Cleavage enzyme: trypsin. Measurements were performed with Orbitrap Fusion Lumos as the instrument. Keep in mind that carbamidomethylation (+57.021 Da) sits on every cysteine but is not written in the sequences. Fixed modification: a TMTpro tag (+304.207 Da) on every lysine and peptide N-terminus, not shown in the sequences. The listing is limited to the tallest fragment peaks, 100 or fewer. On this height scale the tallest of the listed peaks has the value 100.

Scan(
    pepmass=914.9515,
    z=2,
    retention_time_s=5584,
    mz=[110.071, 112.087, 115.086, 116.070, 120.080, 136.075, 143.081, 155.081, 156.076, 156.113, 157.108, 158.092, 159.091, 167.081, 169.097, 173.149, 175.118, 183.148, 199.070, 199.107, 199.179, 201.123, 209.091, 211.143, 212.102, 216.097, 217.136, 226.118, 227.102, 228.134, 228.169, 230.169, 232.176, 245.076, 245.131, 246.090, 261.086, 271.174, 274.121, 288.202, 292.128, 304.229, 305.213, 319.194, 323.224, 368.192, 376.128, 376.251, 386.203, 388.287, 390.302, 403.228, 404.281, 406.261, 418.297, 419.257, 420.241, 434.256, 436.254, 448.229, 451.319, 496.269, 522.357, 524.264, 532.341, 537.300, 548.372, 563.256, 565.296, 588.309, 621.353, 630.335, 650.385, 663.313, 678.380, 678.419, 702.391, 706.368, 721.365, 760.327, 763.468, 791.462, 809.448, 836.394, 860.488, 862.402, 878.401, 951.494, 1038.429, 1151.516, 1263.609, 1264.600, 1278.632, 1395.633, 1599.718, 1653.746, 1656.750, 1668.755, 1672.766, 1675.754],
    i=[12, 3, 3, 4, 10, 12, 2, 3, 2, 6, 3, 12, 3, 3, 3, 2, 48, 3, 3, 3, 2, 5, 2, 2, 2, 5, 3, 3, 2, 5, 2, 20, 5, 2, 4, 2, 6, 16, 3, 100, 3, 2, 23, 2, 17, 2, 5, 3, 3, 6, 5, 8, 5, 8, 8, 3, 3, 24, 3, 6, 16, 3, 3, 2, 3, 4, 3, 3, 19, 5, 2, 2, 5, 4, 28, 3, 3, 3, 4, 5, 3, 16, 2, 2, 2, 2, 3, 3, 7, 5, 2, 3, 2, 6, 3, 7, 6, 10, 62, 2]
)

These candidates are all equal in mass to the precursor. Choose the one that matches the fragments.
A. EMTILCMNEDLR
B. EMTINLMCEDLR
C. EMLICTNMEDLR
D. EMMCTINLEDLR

C, sequence EMLICTNMEDLR. Matching b and y ions: 7 for A, 7 for B, 14 for C and 7 for D.

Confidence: 99%
Fragment assignments: y1 (175.118), y2 (288.202), y3 (403.228), y5 (663.313), y7 (878.401), y8 (1038.429), y9 (1151.516), y10 (1264.600), y11 (1395.633), b1 (434.256), b2 (565.296), b3 (678.380), b4 (791.462), b5 (951.494), y1-H2O (157.108), y1-NH3 (158.092), y2-NH3 (271.174), y3-NH3 (386.203), y6-NH3 (760.327), a1 (406.261), a2 (537.300), a3 (650.385), a4 (763.468), internal TN (216.097), internal ML-CO (217.136), internal ED (245.076), internal ML (245.131), internal NM (246.090), internal IC (274.121), internal CTN (376.128), imm(R-NH3) (112.087), intact tag (305.213)